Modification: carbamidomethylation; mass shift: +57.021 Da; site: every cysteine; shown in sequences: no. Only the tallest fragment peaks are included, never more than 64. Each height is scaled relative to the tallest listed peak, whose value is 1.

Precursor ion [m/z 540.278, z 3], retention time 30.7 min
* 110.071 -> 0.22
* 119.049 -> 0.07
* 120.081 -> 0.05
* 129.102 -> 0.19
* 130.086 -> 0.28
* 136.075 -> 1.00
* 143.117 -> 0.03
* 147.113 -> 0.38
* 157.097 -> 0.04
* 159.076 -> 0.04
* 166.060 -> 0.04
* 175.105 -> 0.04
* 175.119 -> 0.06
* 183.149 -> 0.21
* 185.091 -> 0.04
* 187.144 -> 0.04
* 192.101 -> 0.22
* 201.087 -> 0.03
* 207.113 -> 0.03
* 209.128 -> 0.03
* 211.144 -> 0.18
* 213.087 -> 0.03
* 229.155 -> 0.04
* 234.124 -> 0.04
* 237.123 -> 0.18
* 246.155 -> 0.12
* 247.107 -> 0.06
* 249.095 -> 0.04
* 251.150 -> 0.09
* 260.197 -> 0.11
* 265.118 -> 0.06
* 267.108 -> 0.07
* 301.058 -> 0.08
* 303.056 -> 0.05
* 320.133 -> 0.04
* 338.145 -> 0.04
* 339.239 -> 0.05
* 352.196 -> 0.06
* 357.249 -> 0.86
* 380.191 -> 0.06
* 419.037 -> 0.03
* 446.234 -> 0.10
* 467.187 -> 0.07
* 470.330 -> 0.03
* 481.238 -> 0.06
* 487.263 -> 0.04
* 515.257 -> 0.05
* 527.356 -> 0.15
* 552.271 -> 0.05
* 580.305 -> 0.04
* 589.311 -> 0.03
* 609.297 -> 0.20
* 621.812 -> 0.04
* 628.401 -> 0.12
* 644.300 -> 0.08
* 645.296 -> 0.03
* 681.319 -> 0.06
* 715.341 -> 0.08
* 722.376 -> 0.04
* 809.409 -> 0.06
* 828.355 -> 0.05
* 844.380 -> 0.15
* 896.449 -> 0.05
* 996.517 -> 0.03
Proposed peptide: YTIHEAEM[Oxidation]TGIPLK
Match confidence: 99%
Other contenders: none
Modified residues: oxidation on M8; Formula: C72H115N17O23S; Monoisotopic mass: 1617.8072 Da; Backbone bonds with an ion: 11 of 13; Order not shown by the fragments: Y1-T2, I3-H4
Peak labels:
* 110.071 -> 0.22 "immonium H"
* 119.049 -> 0.07 "none"
* 120.081 -> 0.05 "none"
* 129.102 -> 0.19 "y1-H2O+"
* 130.086 -> 0.28 "y1-NH3+"
* 136.075 -> 1.00 "immonium Y"
* 143.117 -> 0.03 "none"
* 147.113 -> 0.38 "y1+"
* 157.097 -> 0.04 "none"
* 159.076 -> 0.04 "int(TG)"
* 166.060 -> 0.04 "none"
* 175.105 -> 0.04 "none"
* 175.119 -> 0.06 "none"
* 183.149 -> 0.21 "int(IP-CO)"
* 185.091 -> 0.04 "none"
* 187.144 -> 0.04 "none"
* 192.101 -> 0.22 "none"
* 201.087 -> 0.03 "int(EA)"
* 207.113 -> 0.03 "none"
* 209.128 -> 0.03 "none"
* 211.144 -> 0.18 "int(IP)"
* 213.087 -> 0.03 "none"
* 229.155 -> 0.04 "none"
* 234.124 -> 0.04 "none"
* 237.123 -> 0.18 "a2+"
* 246.155 -> 0.12 "none"
* 247.107 -> 0.06 "b2-H2O+"
* 249.095 -> 0.04 "none"
* 251.150 -> 0.09 "int(IH)"
* 260.197 -> 0.11 "y2+"
* 265.118 -> 0.06 "b2+"
* 267.108 -> 0.07 "int(HE)"
* 301.058 -> 0.08 "none"
* 303.056 -> 0.05 "none"
* 320.133 -> 0.04 "int(HEA-H2O)"
* 338.145 -> 0.04 "int(HEA)"
* 339.239 -> 0.05 "y3-H2O+"
* 352.196 -> 0.06 "int(TIH)"
* 357.249 -> 0.86 "y3+"
* 380.191 -> 0.06 "int(IHE)"
* 419.037 -> 0.03 "none"
* 446.234 -> 0.10 "none"
* 467.187 -> 0.07 "int(HEAE)"
* 470.330 -> 0.03 "y4+"
* 481.238 -> 0.06 "int(TIHE)"
* 487.263 -> 0.04 "a4+"
* 515.257 -> 0.05 "b4+"
* 527.356 -> 0.15 "y5+"
* 552.271 -> 0.05 "none"
* 580.305 -> 0.04 "none"
* 589.311 -> 0.03 "none"
* 609.297 -> 0.20 "none"
* 621.812 -> 0.04 "none"
* 628.401 -> 0.12 "y6+"
* 644.300 -> 0.08 "b5+"
* 645.296 -> 0.03 "none"
* 681.319 -> 0.06 "none"
* 715.341 -> 0.08 "b6+"
* 722.376 -> 0.04 "none"
* 809.409 -> 0.06 "none"
* 828.355 -> 0.05 "none"
* 844.380 -> 0.15 "b7+"
* 896.449 -> 0.05 "none"
* 996.517 -> 0.03 "none"

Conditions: Digestion enzyme: trypsin. The mass spectrometer used was Q Exactive, with HCD as the fragmentation method.